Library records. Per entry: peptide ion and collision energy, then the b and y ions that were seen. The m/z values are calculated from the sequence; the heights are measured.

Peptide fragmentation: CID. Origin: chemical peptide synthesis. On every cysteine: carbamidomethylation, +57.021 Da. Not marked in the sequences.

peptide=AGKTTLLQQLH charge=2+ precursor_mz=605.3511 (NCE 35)
```
230.132	2.00% b5^2+
257.161	25.00% b3
269.161	12.00% y2
286.674	2.00% b6^2+
343.216	3.00% b7^2+
358.208	28.00% b4
376.227	1.00% y6^2+
397.219	24.00% y3
407.245	4.00% b8^2+
426.751	4.00% y7^2+
459.256	22.00% b5
471.274	5.00% b9^2+
477.274	3.00% y8^2+
525.278	52.00% y4
527.816	14.00% b10^2+
541.322	79.00% y9^2+
569.833	23.00% y10^2+
572.340	77.00% b6
638.362	95.02% y5
685.424	70.02% b7
751.446	50.98% y6
813.483	41.99% b8
852.494	83.01% y7
941.541	20.00% b9
953.541	100.00% y8
1054.625	93.02% b10
```

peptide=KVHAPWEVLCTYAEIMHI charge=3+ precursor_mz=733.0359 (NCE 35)
```
218.637	1.00% b4^2+
257.146	1.00% y4^2+
269.161	13.00% y2
321.668	2.00% y5^2+
357.186	4.00% y6^2+
360.203	4.00% b6^2+
365.230	4.00% b3
400.201	10.00% y3
424.724	8.00% b7^2+
436.267	10.00% b4
438.718	5.00% y7^2+
474.259	38.99% b8^2+
489.242	9.00% y8^2+
513.285	18.01% y4
530.801	100.00% b9^2+
533.319	4.00% b5
569.257	21.00% y9^2+
610.816	87.99% b10^2+
625.799	23.00% y10^2+
642.328	27.00% y5
661.340	56.98% b11^2+
675.333	17.00% y11^2+
713.365	73.00% y6
719.399	32.01% b6
739.855	1.00% y12^2+
742.871	18.01% b12^2+
778.390	52.00% b13^2+
832.894	5.00% y13^2+
842.911	45.00% b14^2+
848.441	12.00% b7
876.428	48.00% y7
881.421	23.00% y14^2+
899.453	29.00% b15^2+
916.939	11.00% y15^2+
947.510	21.00% b8
964.974	47.00% b16^2+
977.476	48.00% y8
985.469	9.00% y16^2+
1033.503	14.00% b17^2+
1035.003	18.99% y17^2+
1060.594	16.00% b9
1137.507	38.99% y9
1220.625	5.00% b10
1250.591	9.00% y10
1321.672	1.00% b11
1349.659	2.00% y11
```

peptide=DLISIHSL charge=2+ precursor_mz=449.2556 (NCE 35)
```
219.134	3.00% y2
229.118	54.00% b2
335.200	9.00% y6^2+
342.202	40.99% b3
356.193	7.00% y3
383.708	2.00% b7^2+
391.742	2.00% y7^2+
429.234	8.00% b4
469.277	11.00% y4
542.318	1.00% b5
556.309	100.00% y5
669.393	83.98% y6
679.377	3.00% b6
766.409	1.00% b7
```

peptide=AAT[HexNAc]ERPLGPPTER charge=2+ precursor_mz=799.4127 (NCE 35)
```
304.162	2.00% y2
502.262	2.00% y4
511.791	75.98% y9^2+
576.251	6.00% b4
597.312	2.00% b10^2+
599.315	26.00% y5
656.336	21.00% y6
712.357	2.00% b12^2+
728.376	8.00% y11^2+
732.352	22.00% b5
763.894	6.00% y12^2+
769.420	10.00% y7
866.473	100.00% y8
942.489	7.00% b7
999.511	11.00% b8
1022.574	2.00% y9
1151.617	2.00% y10
1193.616	2.00% b10
1294.664	3.00% b11
1423.706	58.98% b12
```

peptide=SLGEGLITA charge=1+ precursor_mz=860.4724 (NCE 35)
```
387.187	3.09% b4
444.209	4.12% b5
474.292	6.19% y5
557.293	44.34% b6
603.335	8.25% y6
660.356	31.96% y7
670.377	100.00% b7
771.425	70.12% b8
```

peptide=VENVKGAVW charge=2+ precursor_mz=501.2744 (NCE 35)
```
205.097	50.98% y1
229.118	16.00% b2
304.166	11.00% y2
343.161	5.00% b3
387.219	5.00% y7^2+
399.229	4.00% b8^2+
432.224	4.00% y4
442.230	11.00% b4
451.740	2.00% y8^2+
560.319	11.00% y5
570.325	4.00% b5
659.388	5.00% y6
698.383	14.00% b7
773.430	39.99% y7
797.452	100.00% b8
902.473	2.00% y8
```

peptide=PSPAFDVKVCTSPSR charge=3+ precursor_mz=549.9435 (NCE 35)
```
185.092	5.88% b2
353.182	1.18% b4
446.236	1.18% y4
467.742	2.35% y8^2+
500.250	2.35% b5
517.277	25.88% y9^2+
574.790	3.53% y10^2+
615.277	9.41% b6
645.313	1.18% b12^2+
648.324	12.94% y11^2+
683.843	7.06% y12^2+
693.840	3.53% b13^2+
707.314	3.53% y6
732.369	100.00% y13^2+
775.885	11.76% y14^2+
806.383	2.35% y7
```

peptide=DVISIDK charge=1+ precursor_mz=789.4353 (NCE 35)
```
262.140	21.67% y2
328.187	31.67% b3
375.224	20.00% y3
415.219	38.33% b4
462.256	100.00% y4
528.303	10.00% b5
575.340	61.67% y5
643.330	18.33% b6
674.408	64.99% y6
```

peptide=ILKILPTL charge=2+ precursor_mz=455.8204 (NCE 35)
```
132.102	2.00% y1
227.175	21.00% b2
233.150	4.00% y2
330.202	100.00% y3
339.749	2.00% b6^2+
342.736	7.00% y6^2+
355.270	9.00% b3
390.273	28.00% b7^2+
399.278	2.00% y7^2+
443.286	8.00% y4
468.354	7.00% b4
556.370	6.00% y5
581.438	87.99% b5
678.491	4.00% b6
684.465	54.98% y6
779.539	18.99% b7
797.549	7.00% y7
```

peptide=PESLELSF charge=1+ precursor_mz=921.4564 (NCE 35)
```
314.135	12.00% b3
366.202	2.00% y3
427.219	12.00% b4
495.245	5.00% y4
556.261	49.00% b5
608.329	7.00% y5
669.345	100.00% b6
695.361	3.00% y6
756.377	62.99% b7
824.404	1.00% y7
```

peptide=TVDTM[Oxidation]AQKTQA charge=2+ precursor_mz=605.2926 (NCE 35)
```
201.123	9.00% b2
218.114	3.00% y2
316.150	5.00% b3
319.161	9.00% y3
397.197	1.00% y7^2+
417.198	3.00% b4
446.216	3.00% b8^2+
447.256	23.00% y4
447.721	7.00% y8^2+
496.740	17.00% b9^2+
505.235	30.00% y9^2+
554.769	2.00% y10^2+
560.769	100.00% b10^2+
564.233	11.00% b5
575.315	11.00% y5
635.271	4.00% b6
646.352	8.00% y6
763.329	14.00% b7
793.387	5.00% y7
891.424	18.01% b8
894.435	5.00% y8
992.472	26.00% b9
1009.462	13.00% y9
```

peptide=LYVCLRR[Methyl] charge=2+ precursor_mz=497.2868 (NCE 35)
```
189.135	60.99% y1
277.155	70.02% b2
309.679	13.00% y4^2+
345.236	8.00% y2
359.213	35.01% y5^2+
376.223	12.00% b3
403.223	2.00% b6^2+
440.745	52.00% y6^2+
458.320	12.00% y3
536.254	12.00% b4
618.350	18.99% y4
649.338	10.00% b5
717.419	21.00% y5
805.439	100.00% b6
880.482	2.00% y6
```

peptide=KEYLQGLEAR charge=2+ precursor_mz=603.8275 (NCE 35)
```
175.119	3.00% y1
246.156	18.99% y2
258.145	14.00% b2
337.185	2.00% y6^2+
360.190	1.00% b6^2+
375.199	16.00% y3
416.732	1.00% b7^2+
421.208	12.00% b3
475.259	2.00% y8^2+
481.253	4.00% b8^2+
488.283	14.00% y4
516.772	11.00% b9^2+
534.292	18.99% b4
539.780	3.00% y9^2+
545.304	81.01% y5
662.351	13.00% b5
673.363	50.98% y6
719.372	6.00% b6
786.447	45.00% y7
832.456	10.00% b7
949.510	100.00% y8
961.499	17.00% b8
1032.536	5.00% b9
1078.553	75.98% y9
```